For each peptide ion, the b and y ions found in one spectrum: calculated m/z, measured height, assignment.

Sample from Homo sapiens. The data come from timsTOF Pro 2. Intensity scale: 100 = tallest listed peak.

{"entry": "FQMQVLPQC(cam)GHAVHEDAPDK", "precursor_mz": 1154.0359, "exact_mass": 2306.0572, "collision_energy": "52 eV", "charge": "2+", "peakList": [[276.134, 87, "b2"], [407.175, 78, "b3"], [545.257, 100, "y5"], [634.302, 67, "b5"], [747.386, 85, "b6"], [811.358, 66, "y7"], [844.439, 59, "b7"], [981.464, 38, "y9"], [1560.686, 15, "y14"], [1673.770, 35, "y15"]]}

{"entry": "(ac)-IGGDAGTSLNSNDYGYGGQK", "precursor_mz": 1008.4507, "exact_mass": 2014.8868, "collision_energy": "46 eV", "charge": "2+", "peakList": [[609.299, 64, "y6"], [772.362, 100, "y7"], [887.389, 10, "y8"], [1001.432, 92, "y9"], [1129.512, 79, "b12"], [1244.539, 82, "b13"], [1407.602, 73, "b14"]]}

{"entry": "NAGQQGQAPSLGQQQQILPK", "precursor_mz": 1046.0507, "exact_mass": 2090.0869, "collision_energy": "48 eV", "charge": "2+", "peakList": [[186.087, 63, "b2"], [684.306, 100, "b7"], [755.343, 80, "b8"], [939.428, 85, "b10"], [1039.589, 10, "y9"], [1152.674, 64, "y10"], [1336.758, 21, "y12"]]}

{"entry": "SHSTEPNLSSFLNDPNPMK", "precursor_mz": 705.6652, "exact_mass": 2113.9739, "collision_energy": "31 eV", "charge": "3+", "peakList": [[293.655, 95, "y5^2+"], [375.206, 49, "y3"], [377.162, 84, "b7^2+"], [413.178, 38, "b4"], [433.704, 100, "b8^2+"], [542.221, 64, "b5"], [586.302, 78, "y5"], [594.270, 76, "b11^2+"], [650.812, 54, "b12^2+"], [701.329, 43, "y6"], [753.316, 99, "b7"], [815.372, 66, "y7"], [866.400, 29, "b8"], [928.456, 82, "y8"], [953.432, 31, "b9"], [1040.464, 35, "b10"], [1075.524, 33, "y9"], [1162.556, 58, "y10"], [1187.533, 82, "b11"], [1249.588, 24, "y11"]]}

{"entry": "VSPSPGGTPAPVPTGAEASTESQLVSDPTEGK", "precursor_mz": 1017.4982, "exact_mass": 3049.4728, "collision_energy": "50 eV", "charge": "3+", "peakList": [[333.177, 74, "y3"], [434.225, 25, "y4"], [525.267, 75, "b6"], [531.277, 51, "y5"], [646.304, 39, "y6"], [683.336, 51, "b8"], [733.336, 100, "y7"], [739.354, 86, "y14^2+"], [832.405, 45, "y8"], [839.394, 38, "y16^2+"], [851.426, 92, "b10"], [945.489, 45, "y9"], [1002.474, 92, "y20^2+"], [1047.547, 85, "b12"], [1160.579, 81, "y11"], [1245.647, 48, "b14"], [1289.622, 29, "y12"], [1302.669, 98, "b15"], [1548.739, 52, "y15"]]}